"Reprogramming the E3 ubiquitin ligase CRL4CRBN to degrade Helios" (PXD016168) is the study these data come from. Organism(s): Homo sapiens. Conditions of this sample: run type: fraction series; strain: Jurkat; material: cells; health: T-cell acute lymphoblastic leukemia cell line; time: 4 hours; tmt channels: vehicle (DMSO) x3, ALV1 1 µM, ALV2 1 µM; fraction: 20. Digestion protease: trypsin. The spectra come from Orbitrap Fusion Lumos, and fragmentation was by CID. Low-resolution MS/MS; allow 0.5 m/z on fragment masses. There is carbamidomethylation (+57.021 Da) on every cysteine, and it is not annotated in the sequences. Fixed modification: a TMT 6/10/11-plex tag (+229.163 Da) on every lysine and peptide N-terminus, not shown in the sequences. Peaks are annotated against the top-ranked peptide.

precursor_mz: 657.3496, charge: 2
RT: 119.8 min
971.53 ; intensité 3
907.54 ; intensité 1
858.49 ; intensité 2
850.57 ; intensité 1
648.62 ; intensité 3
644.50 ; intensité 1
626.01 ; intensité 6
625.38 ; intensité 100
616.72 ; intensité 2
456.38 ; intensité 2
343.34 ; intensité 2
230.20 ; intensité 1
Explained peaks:
- y7, 858.49
- y8 +L, 971.53
- b1 +L, 343.34
- b2 +L, 456.38
- b4 +GM, 644.50
- prec-H2O^2, 648.62
Best match: LLGMSFM(+15.99)NR
Assignment confidence: probable, 85%
Other candidates: LLGM(+15.99)SFMNR - unlikely, 5%
Positional isomers that this scan does not fully resolve.
Mods: oxidation on M7
Calculated mass: 1312.6835 Da
Bonds covered: 3 of 8
Organism: Homo sapiens
Neutral mass: 1312.685 Da
Residues whose order the peaks leave open: G3-M4, S5-R9